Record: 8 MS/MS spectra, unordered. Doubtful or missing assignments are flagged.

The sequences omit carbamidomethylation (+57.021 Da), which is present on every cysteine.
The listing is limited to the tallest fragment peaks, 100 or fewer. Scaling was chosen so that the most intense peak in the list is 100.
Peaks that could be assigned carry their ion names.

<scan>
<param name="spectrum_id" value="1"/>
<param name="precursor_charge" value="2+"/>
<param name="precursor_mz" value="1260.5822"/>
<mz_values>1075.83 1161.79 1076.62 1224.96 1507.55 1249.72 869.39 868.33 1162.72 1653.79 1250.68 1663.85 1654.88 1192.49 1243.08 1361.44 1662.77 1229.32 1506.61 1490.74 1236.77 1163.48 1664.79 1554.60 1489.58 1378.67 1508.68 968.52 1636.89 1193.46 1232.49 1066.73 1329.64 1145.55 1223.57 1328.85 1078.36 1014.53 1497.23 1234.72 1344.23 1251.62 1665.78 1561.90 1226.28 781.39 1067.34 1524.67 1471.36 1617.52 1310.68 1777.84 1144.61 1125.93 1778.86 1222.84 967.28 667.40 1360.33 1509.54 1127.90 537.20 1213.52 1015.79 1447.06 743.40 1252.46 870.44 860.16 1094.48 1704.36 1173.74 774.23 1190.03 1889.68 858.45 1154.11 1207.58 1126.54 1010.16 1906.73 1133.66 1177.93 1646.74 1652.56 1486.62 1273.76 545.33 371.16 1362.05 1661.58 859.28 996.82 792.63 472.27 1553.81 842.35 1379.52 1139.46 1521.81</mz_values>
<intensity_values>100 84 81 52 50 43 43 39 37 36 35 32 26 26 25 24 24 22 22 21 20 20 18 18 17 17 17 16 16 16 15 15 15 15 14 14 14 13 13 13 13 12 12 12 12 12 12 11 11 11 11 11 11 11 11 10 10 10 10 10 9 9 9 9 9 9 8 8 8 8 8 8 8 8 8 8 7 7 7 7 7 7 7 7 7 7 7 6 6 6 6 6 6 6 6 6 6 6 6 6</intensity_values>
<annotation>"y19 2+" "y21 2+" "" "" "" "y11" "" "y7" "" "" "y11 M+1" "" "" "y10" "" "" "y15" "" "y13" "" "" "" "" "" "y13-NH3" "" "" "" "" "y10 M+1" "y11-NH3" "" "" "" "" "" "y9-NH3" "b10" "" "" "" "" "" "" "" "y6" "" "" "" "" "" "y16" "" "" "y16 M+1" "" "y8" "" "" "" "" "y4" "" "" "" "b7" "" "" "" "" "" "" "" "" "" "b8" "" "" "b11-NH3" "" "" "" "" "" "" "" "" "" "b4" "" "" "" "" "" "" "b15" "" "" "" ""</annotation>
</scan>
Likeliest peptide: VVGDPFQN[Deamidated]GVEQGPQVSDEQFDK
Estimated probability: 0.90
Molecular formula: C109H162N28O41; Calculated mass: 2519.1452 Da; Stretches of unproven order: G3-D4, P5-Q7, G9-V10, E11-Q12, P14-Q15, D18-E19, Q20-K23

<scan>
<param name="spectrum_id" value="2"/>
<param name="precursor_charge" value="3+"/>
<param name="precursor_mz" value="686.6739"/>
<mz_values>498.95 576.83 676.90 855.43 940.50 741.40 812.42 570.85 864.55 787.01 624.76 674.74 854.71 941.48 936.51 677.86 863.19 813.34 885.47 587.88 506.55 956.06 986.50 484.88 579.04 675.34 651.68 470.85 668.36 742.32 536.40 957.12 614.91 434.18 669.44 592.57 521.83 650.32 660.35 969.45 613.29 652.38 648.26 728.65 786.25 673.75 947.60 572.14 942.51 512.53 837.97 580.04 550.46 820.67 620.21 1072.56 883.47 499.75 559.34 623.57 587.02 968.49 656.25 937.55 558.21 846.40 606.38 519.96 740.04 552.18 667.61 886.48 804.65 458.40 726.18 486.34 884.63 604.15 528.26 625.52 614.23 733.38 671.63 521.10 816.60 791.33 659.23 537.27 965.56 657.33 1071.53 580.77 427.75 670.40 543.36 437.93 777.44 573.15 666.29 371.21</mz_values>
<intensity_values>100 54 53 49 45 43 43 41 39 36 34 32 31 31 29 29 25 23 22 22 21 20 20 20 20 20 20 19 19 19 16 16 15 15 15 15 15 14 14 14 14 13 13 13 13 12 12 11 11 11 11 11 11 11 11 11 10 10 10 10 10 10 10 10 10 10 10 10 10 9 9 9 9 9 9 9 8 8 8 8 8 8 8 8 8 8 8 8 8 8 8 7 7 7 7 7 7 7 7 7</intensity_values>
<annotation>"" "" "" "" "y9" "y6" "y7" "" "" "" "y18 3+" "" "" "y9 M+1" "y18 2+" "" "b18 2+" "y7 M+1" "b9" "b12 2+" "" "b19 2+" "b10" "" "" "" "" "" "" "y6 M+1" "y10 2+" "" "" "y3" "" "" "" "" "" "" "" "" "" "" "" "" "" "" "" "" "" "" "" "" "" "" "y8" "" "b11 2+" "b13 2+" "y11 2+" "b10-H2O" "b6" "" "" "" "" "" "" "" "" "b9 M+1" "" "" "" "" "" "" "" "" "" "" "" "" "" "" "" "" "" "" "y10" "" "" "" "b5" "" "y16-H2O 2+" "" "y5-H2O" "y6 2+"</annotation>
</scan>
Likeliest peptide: NAYHGLSAATMGAAGLHTWK as its M+1 isotope
Estimated probability: 0.99
Molecular formula: C91H137N27O26S; Calculated mass: 2055.9949 Da; Stretches of unproven order: N1-A2, Y3-G5, S7-A9, G15-H17

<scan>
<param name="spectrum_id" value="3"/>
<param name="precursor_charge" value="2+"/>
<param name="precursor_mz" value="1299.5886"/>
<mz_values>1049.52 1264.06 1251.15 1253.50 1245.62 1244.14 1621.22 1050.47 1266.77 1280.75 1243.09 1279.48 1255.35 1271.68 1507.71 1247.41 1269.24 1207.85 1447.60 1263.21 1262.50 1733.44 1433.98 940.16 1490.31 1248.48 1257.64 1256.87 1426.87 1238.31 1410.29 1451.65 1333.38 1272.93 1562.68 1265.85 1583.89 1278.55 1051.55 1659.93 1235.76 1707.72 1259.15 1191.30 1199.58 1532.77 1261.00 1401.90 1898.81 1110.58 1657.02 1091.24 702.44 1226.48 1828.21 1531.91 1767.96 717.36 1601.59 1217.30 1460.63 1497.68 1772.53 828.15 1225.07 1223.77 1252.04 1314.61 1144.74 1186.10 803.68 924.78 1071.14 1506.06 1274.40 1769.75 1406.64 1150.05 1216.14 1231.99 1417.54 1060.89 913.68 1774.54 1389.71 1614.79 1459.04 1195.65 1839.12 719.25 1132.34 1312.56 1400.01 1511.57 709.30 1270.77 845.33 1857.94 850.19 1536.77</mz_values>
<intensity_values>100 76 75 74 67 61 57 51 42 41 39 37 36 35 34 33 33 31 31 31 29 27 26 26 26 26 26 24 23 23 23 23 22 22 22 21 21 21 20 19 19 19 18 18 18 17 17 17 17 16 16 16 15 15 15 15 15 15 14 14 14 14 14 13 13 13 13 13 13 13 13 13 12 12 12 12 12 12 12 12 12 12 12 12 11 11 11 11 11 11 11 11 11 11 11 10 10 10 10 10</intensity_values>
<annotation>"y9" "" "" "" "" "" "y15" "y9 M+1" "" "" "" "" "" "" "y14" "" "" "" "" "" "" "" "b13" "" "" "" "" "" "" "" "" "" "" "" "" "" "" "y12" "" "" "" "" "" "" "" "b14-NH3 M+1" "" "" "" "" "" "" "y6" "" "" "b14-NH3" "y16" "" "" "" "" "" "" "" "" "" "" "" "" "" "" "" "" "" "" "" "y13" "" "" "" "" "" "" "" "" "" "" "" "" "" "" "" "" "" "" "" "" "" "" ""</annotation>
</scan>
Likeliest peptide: ISEEEIEFLTQGGDPYSHESAMK as its M+1 isotope
Estimated probability: 0.50
Next best: something else (prob. 0.50)

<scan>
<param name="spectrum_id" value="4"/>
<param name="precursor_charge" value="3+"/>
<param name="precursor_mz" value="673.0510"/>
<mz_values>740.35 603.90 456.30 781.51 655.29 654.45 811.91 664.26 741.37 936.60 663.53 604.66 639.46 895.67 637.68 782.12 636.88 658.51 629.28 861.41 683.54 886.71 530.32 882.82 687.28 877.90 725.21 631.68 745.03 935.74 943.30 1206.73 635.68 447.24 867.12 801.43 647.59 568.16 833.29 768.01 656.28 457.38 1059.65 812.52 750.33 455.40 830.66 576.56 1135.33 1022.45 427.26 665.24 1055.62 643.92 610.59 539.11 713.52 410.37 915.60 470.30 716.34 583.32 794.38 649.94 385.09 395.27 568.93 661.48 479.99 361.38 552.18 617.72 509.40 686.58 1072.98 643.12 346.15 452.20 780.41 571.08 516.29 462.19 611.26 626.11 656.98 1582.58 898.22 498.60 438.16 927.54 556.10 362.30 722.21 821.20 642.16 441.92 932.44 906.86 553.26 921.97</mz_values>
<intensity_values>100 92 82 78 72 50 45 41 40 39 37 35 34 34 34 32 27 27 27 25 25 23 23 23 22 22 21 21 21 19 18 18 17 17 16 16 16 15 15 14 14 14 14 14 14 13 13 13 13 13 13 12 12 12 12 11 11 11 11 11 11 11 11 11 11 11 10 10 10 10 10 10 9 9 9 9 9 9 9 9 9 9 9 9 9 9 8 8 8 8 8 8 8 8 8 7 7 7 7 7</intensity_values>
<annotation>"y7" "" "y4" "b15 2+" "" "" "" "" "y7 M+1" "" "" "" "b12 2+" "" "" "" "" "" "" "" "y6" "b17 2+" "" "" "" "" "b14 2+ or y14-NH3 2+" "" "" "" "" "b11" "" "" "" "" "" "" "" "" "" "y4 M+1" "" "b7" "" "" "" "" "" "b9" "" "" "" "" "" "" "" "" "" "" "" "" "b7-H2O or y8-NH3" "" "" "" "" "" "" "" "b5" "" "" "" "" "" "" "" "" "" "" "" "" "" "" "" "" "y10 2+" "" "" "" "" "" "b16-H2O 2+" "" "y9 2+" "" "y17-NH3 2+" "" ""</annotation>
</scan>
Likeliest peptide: TSFSELFPLLAAGNLPLVK
Estimated probability: 0.99
Molecular formula: C96H153N21O26; Calculated mass: 2016.1296 Da; Stretches of unproven order: T1-E5, L6-F7, P8-L9, N14-L15, P16-L17, V18-K19

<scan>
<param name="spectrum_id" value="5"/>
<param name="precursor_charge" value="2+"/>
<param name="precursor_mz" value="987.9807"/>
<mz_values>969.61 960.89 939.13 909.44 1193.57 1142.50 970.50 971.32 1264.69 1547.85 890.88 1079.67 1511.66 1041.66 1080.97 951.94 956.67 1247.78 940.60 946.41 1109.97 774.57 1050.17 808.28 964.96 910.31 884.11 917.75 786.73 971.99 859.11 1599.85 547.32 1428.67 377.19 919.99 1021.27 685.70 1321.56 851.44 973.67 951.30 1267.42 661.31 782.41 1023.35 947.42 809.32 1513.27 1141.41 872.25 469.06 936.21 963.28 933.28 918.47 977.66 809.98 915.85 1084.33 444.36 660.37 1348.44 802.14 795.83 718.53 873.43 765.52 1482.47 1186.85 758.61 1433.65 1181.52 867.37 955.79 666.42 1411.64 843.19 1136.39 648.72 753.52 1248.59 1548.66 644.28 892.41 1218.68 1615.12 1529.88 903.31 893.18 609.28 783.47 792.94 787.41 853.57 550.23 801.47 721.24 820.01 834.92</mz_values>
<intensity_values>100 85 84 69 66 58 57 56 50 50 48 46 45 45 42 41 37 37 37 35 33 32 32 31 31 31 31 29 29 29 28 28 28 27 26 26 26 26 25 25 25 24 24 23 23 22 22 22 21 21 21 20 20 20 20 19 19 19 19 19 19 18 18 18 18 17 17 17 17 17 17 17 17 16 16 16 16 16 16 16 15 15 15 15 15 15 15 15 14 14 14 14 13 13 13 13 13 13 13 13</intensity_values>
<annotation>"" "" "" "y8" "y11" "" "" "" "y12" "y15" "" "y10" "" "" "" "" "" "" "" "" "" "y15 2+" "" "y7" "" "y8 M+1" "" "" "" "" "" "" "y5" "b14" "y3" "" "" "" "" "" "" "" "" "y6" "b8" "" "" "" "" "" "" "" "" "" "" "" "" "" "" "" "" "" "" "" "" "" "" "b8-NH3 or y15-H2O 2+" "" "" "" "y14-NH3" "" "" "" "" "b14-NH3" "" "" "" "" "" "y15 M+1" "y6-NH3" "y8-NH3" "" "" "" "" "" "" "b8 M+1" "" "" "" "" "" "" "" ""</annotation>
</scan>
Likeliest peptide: AIENPDAANGITFNAVSDR
Estimated probability: 0.99
Molecular formula: C83H131N25O31; Calculated mass: 1973.9443 Da; Stretches of unproven order: A1-N4, P5-A7, G10-I11, A15-V16, S17-R19

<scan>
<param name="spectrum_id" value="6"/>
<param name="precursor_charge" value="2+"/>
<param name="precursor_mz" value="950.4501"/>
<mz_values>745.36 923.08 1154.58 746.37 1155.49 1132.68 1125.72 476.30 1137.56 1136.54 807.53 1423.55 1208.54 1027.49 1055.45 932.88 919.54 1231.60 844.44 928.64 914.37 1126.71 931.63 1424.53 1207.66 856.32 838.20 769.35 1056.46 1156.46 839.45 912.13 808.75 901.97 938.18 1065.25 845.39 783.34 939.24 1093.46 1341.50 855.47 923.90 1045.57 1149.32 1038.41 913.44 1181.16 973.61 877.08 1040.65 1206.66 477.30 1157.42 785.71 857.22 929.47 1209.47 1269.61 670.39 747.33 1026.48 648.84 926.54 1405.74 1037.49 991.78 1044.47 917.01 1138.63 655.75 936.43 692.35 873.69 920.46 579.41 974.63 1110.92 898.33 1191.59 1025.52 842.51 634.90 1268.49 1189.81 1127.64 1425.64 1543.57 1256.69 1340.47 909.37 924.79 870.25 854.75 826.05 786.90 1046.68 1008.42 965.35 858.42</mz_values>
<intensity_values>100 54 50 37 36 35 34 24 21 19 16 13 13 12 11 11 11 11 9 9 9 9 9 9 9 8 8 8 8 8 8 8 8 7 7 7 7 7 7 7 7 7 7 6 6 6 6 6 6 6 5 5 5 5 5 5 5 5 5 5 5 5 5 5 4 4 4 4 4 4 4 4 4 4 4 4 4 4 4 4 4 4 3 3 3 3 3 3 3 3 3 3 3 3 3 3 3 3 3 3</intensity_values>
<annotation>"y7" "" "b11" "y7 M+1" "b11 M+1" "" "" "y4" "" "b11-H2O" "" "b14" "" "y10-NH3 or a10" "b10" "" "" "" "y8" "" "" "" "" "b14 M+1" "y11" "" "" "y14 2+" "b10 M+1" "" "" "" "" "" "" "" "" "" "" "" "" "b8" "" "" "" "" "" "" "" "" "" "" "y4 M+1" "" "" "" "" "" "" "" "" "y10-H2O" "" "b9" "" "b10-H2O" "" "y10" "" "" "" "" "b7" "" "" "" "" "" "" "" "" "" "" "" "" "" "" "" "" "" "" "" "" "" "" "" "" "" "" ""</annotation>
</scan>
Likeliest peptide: GGTFTDIYAEVPGDPGFR as its M+1 isotope
Estimated probability: 0.99
Molecular formula: C86H123N21O28; Calculated mass: 1897.8846 Da; Stretches of unproven order: G1-F4, T5-I7, P12-D14, P15-R18

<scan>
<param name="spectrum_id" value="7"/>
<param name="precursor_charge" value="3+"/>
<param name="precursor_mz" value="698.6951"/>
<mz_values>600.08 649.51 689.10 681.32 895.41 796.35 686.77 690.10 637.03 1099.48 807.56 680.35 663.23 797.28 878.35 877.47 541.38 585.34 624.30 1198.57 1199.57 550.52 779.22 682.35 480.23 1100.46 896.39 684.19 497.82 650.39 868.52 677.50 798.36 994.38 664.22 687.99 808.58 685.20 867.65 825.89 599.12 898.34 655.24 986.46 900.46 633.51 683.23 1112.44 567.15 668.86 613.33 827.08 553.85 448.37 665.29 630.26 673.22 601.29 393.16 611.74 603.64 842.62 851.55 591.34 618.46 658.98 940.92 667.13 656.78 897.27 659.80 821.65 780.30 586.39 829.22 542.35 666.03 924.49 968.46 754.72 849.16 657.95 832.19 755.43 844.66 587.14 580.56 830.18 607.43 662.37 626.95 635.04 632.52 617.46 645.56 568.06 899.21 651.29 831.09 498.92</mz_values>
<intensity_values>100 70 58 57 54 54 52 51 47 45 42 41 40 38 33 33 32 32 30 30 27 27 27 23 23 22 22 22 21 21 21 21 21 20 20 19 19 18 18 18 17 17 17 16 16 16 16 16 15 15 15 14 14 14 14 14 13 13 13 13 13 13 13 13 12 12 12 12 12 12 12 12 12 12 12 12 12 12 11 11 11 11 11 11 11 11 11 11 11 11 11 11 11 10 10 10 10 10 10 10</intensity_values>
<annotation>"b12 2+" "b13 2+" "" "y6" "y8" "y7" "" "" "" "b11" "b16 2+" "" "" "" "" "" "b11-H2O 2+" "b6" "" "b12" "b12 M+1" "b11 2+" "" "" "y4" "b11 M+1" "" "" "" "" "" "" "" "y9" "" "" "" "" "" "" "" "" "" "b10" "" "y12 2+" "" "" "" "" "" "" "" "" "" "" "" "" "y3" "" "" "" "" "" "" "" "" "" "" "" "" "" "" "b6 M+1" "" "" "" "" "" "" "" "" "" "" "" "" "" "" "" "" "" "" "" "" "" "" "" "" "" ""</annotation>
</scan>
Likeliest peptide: FGPLAVDQGTIVVDNSSAFR as its M+1 isotope
Estimated probability: 0.99
Molecular formula: C93H145N25O30; Calculated mass: 2092.0589 Da; Stretches of unproven order: F1-V6, D7-Q8, G9-T10, N15-S16, A18-R20

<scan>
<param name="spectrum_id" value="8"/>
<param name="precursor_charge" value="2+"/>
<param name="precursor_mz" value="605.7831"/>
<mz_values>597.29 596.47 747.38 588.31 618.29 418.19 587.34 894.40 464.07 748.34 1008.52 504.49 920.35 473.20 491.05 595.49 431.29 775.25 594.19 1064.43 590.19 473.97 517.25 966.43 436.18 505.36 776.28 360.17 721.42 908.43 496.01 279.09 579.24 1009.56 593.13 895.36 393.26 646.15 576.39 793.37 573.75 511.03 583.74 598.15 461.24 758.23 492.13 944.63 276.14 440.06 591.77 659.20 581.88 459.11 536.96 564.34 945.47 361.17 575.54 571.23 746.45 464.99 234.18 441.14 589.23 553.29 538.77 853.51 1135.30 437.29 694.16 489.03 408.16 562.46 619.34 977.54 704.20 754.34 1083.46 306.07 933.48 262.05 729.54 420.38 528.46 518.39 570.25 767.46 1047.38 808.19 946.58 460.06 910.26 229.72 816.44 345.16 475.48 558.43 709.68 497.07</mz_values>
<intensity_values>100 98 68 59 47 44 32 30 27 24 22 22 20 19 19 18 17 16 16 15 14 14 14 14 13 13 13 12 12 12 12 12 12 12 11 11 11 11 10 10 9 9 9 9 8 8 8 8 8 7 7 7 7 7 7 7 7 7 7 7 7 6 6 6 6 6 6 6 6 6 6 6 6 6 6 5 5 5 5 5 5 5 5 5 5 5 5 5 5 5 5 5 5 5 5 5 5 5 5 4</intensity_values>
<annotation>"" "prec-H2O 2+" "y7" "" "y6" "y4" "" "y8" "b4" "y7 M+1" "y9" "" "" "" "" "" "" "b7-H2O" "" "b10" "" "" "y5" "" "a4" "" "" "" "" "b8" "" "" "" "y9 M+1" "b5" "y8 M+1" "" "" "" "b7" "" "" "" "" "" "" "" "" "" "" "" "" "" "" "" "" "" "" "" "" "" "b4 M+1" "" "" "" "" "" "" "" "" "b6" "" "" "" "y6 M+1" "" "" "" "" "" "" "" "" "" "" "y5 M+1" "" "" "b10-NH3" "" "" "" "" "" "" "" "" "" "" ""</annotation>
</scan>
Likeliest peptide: SDNFETVN[Deamidated]GVK
Estimated probability: 0.98
Molecular formula: C51H79N13O21; Calculated mass: 1209.5513 Da; Stretches of unproven order: S1-D2, G9-V10

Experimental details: The specimen is from Ceratopteris richardii. Frozen fronds powdered, extracted in Tris/NaCl/NP40 buffer, fractionated by SEC (BioSep SEC-s4000), SP3 bead digestion with trypsin, C18 desalting, Orbitrap Fusion data-dependent CID, 75 min gradient. The digestion used trypsin. Mass spectrometer: Orbitrap Fusion. Fragments were measured at unit resolution, so match them within 0.5 m/z.